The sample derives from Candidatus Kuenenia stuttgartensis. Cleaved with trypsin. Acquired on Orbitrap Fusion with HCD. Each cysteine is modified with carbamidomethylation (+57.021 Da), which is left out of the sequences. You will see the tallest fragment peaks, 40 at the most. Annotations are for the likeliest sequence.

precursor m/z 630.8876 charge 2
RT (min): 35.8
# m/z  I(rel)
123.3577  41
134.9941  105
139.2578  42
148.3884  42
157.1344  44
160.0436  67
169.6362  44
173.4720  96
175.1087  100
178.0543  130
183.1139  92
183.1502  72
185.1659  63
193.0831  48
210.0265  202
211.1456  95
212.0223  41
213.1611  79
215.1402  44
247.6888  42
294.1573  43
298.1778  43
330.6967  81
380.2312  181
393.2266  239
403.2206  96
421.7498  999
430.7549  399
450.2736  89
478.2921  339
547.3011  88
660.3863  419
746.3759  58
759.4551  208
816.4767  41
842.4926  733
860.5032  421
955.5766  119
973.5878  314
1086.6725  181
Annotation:
ion	m/z
y2 +VG	175.1087
b3 +HGV	294.1573
b4 +V	393.2266
b6 +PG	547.3011
b7 +L	660.3863
b7^2	330.6967
b8 +V	759.4551
b8^2	380.2312
b9 +T	860.5032
b9^2	430.7549
b10 +I	973.5878
b11 +L	1086.6725
b9-H2O	842.4926
b9-H2O^2	421.7498
b10-H2O	955.5766
b10-H2O^2	478.2921
internal LV-CO	185.1659
internal LV	213.1611
internal TI	215.1402
Putative peptide: HGVVPGLVTILVG
Reliability: 0.99
Modifications: none | Theoretical neutral mass: 1259.7602 Da | Matched intensity: 77% | Backbone bonds with an ion: 8 of 12 | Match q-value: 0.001 | Precursor neutral mass: 1259.761 Da | Peptide ends: one end was not made by the enzyme